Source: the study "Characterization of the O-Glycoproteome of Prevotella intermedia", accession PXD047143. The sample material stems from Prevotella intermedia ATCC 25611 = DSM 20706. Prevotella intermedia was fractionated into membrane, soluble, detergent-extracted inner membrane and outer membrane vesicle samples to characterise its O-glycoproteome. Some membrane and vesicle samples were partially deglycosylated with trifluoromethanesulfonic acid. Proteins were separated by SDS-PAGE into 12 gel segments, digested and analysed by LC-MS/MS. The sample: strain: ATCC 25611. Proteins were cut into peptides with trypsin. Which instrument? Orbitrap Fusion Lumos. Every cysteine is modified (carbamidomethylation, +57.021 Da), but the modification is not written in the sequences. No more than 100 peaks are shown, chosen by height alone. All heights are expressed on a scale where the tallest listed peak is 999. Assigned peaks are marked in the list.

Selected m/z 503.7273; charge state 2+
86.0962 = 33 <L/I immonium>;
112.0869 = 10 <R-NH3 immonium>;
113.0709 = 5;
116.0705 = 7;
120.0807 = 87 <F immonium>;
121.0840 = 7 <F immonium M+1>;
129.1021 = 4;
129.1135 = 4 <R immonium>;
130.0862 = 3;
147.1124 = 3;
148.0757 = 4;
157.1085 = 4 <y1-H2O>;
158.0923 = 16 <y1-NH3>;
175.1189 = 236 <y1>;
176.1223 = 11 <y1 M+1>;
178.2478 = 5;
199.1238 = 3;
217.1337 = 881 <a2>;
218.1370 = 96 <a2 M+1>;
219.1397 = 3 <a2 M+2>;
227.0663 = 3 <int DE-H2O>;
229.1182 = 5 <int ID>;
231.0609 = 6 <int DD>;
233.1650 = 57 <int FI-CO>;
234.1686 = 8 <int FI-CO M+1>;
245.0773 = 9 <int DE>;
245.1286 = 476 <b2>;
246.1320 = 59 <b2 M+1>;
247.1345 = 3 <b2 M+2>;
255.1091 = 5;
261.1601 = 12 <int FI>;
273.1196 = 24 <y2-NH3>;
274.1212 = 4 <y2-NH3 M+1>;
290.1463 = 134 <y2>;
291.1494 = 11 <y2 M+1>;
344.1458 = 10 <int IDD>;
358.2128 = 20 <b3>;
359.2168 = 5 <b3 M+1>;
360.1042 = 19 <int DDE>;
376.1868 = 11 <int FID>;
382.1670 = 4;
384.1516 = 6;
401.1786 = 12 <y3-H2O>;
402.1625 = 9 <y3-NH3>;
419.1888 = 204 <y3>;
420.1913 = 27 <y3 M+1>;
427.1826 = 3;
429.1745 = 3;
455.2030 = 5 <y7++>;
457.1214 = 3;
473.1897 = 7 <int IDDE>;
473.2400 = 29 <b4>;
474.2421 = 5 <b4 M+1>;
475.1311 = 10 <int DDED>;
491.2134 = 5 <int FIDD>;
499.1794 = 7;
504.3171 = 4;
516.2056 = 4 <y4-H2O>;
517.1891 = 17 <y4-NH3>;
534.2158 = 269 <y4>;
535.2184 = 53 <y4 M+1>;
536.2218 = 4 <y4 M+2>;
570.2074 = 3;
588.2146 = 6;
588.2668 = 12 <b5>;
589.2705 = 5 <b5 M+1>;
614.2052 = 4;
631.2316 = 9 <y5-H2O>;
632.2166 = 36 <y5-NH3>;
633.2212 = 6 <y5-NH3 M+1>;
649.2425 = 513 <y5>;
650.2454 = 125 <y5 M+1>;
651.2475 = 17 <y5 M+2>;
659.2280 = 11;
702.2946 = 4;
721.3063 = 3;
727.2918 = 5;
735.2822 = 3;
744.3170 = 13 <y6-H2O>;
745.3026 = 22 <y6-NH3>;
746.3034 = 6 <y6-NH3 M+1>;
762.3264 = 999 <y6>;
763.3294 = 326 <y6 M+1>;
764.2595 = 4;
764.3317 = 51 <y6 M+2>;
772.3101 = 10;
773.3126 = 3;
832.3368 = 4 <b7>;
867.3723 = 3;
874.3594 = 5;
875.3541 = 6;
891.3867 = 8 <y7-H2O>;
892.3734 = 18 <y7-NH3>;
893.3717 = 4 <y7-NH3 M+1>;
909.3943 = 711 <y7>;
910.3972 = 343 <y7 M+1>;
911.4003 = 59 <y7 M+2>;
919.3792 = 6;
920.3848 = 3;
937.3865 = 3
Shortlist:
1) PFIDDEDR (secure, 99%)
Modified residues: none; Molecular formula: C43H63N11O17; Monoisotopic mass: 1005.4403 Da; Explained intensity: 98%; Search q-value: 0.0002; Precursor neutral mass: 1005.440 Da; Order not fixed by the main ion series: none